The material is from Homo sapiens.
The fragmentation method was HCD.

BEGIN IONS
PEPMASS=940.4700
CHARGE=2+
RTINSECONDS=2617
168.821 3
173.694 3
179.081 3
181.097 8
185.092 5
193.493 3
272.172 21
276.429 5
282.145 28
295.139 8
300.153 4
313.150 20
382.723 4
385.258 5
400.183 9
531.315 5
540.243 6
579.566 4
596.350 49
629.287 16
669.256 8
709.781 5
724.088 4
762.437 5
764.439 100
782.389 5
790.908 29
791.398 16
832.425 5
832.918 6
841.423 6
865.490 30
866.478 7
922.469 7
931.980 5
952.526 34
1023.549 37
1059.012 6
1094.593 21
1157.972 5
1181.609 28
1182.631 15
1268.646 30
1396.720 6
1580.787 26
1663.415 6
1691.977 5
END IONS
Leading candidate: PTTPSQSSAASTPAPNLPR, good
PTMs: none | Calculated mass: 1878.9436 Da | Precursor neutral mass: 1878.925 Da | Order not fixed by the main ion series: P1-T2, P4-S5, P13-A14, P15-N16, P18-R19
Fragment ions:
  764.44 y7
  596.35 y5
  1023.55 y10
  952.53 y9
  865.49 y8
  1268.65 y13
  790.91 y16^2+
  282.15 b3-18
  1181.61 y12
  1580.79 y16
  272.17 y2
  1094.59 y11
  313.15 internal PSQ
  400.18 internal PSQS
  295.14 internal PSQ-18
  181.10 b2-18
  832.92 y17-17^2+
  841.42 y17^2+
  1396.72 y14
  832.43 y17-18^2+
  782.39 y16-17^2+
  385.26 y3
  931.98 precursor-17^2+
  185.09 internal PS
  300.15 b3